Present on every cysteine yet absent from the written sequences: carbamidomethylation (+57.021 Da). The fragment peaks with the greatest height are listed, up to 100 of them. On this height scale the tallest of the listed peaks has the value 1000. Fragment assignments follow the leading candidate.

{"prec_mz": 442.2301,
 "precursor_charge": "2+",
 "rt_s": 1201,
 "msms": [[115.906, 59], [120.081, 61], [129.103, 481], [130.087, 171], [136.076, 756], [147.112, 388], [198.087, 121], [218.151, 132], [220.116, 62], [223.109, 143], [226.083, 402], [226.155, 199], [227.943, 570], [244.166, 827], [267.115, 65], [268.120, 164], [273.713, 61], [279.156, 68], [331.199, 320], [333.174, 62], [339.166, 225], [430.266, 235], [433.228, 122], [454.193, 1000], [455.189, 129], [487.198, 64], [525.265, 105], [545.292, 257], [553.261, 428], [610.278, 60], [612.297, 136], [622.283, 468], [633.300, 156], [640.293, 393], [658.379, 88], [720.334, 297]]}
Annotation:
129.10,y1-H2O
130.09,y1-NH3
147.11,y1
198.09,a2
226.08,b2
226.16,y2-H2O
244.17,y2
331.20,y3
339.17,b3
430.27,y4
433.23,p-H2O^2
454.19,b4
525.27,a5
545.29,y5
553.26,b5
612.30,a6
622.28,b6-H2O
640.29,b6
658.38,y6
Match: QD(-18.01)IDVSPK
Chance of being right: 85%
Other possibilities: something else (15%)
Mods: dehydration on D2 | Elemental formula: C38H62N10O14 | Theoretical neutral mass: 882.4447 Da | Bond coverage: 6 of 7 | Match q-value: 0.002

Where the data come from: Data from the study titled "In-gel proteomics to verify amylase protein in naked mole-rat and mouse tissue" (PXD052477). Species in the dataset: Mus musculus and Heterocephalus glaber. Sample details: extract: in-gel tryptic digest. Enzyme used for proteolysis: trypsin. Instrument used: Orbitrap Exploris 480. Fragmentation used: HCD.